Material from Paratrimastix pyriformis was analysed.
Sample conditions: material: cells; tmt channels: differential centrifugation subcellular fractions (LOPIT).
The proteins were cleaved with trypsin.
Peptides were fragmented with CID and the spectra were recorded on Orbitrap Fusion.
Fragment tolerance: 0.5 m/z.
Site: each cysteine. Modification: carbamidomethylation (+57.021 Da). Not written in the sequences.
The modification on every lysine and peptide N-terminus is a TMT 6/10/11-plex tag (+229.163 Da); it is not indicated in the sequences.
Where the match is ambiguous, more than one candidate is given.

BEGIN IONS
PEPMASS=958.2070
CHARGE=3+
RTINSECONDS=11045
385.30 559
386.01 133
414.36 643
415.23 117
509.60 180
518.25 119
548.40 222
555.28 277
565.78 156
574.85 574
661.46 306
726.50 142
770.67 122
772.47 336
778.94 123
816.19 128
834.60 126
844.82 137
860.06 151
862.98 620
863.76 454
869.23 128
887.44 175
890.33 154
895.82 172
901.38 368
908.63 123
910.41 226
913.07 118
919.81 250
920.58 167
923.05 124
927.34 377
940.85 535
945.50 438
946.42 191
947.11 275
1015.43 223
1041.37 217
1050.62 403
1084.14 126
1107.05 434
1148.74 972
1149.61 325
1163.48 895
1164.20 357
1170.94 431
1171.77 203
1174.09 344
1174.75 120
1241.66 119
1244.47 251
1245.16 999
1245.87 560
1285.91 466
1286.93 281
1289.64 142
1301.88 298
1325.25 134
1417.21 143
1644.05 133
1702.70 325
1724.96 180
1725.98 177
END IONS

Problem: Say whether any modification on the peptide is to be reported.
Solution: None.

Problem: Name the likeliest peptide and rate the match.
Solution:
#1 ALPPPQSDLPDGGLDPSVLLLYLPR, very high, 99%

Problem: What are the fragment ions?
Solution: {"b22^2": 1245.16, "b9": 1148.74, "b21^2": 1163.48, "b2": 414.36, "y16^2": 862.98, "b10": 1245.87, "y3": 385.30, "y11": 1285.91, "b20^2": 1107.05, "y10": 1170.94, "b9+i": 1149.61, "y5": 661.46, "y17^2": 919.81, "y4": 548.40, "b19-18^2": 1041.37, "y10+i": 1171.77, "y16": 1724.96, "y16+i": 1725.98, "y7": 887.44, "b2+i": 415.23}

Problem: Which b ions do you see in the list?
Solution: b2, b9, b10, b20, b21 and b22.

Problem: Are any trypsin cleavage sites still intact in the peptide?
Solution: No missed cleavages.

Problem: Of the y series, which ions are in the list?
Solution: y3, y4, y5, y7, y10, y11, y16 and y17.

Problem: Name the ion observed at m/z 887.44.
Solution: The ion at m/z 887.44 is y7, corresponding to the last 7 residues (LLLYLPR), charge 1+.